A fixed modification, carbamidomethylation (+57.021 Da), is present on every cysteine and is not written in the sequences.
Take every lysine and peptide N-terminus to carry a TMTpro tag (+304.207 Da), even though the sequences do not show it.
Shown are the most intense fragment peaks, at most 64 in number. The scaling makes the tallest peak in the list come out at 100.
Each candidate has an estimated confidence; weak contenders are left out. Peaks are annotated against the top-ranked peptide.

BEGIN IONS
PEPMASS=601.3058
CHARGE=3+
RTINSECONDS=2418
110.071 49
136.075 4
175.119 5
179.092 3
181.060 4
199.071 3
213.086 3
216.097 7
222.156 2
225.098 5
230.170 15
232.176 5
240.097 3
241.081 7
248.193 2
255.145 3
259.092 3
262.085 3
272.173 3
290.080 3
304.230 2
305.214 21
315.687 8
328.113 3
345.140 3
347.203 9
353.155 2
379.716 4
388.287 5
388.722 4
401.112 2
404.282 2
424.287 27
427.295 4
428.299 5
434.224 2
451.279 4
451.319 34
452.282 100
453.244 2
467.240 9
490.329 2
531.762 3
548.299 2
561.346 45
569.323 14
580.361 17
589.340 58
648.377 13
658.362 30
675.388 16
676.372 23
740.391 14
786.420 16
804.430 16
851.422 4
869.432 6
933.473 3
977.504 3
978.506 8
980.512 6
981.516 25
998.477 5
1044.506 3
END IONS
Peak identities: 451.32 [y(1)+ +K], 580.36 [y(2)+ +E], 740.39 [y(3)+ +C], 869.43 [y(4)+ +E], 998.48 [y(5)+ +E], 452.28 [b(1)+ +F], 589.34 [b(2)+ +H], 676.37 [b(3)+ +S], 804.43 [b(4)+ +Q], 933.47 [b(5)+ +E], 467.24 [b(5)++], 531.76 [b(6)++ +E], 851.42 [y(4)-H2O+], 658.36 [b(3)-H2O+], 786.42 [b(4)-H2O+], 1044.51 [b(6)-H2O+], 424.29 [a(1)+], 561.35 [a(2)+], 648.38 [a(3)+], 216.10 [int SQ], 225.10 [int HS], 241.08 [int EE-H2O], 259.09 [int EE], 262.09 [int EC-CO], 290.08 [int EC], 345.14 [int SQE], 353.16 [int HSQ], 110.07 [immonium H], 305.21 [tag ion]
Assignment: FHSQEECEK
ID confidence: firm, 99%
Elemental formula: C65[13C]14H122N16[15N]4O25S
Calculated monoisotopic mass: 1800.8962 Da
Matched intensity: 74%
From protein: Collagen alpha-3(VI) chain (Col6a3, E9PWQ3)
Residues: 3268-3276
Taxon: Mus musculus
Measured neutral mass: 1800.896 Da
Order not shown by the fragments: none

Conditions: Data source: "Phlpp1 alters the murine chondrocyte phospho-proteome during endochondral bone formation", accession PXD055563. Derived from Mus musculus. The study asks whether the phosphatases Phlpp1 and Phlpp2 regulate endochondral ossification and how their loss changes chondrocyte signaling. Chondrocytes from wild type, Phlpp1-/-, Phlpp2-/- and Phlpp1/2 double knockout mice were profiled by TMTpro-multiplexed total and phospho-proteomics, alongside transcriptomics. Sample conditions: material: chondrocytes; extract: total protein (unenriched); fraction: 11. Peptides were produced with trypsin as the protease. These spectra were measured on Orbitrap Fusion Lumos.